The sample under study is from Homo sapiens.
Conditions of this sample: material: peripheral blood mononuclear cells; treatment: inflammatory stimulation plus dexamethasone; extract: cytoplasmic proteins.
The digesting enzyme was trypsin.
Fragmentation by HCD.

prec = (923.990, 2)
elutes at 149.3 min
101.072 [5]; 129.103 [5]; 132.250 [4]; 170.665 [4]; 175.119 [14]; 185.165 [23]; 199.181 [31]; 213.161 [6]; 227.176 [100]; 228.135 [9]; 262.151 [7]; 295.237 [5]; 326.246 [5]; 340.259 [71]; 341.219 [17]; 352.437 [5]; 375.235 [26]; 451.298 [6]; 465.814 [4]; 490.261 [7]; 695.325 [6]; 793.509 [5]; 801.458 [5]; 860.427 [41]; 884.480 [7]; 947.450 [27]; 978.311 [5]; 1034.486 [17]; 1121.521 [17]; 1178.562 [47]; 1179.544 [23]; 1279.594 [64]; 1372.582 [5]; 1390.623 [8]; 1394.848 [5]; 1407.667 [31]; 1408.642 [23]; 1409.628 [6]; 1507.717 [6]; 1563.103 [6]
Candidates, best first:
1. LLLVQTGSSSPC(+57.02)LDLSR at M+1 [80%]
2. LLLVQ(+0.98)TGSSSPC(+57.02)LDLSR [5%]
The 1 Da shift has two readings: isotope or deamidation.
Protein match: 4'-phosphopantetheine phosphatase (PANK4, Q9NVE7); Protein positions: 688-704; Taxon: Homo sapiens; Neutral mass: 1845.965 Da (M+1 peak)
Interpreted peaks for the leading candidate:
101.072  imm(Q)
175.119  y(1)
185.165  int LV-CO
199.181  a(2)
213.161  int LV
227.176  b(2)
228.135  int VQ
262.151  y(2)
326.246  int LLV
340.259  b(3)
341.219  int LVQ
375.235  y(3)
490.261  y(4)
695.325  y(13)-H2O^2
860.427  y(7)
1034.486  y(9)
1121.521  y(10)
1279.594  y(12)
1390.623  y(13)-NH3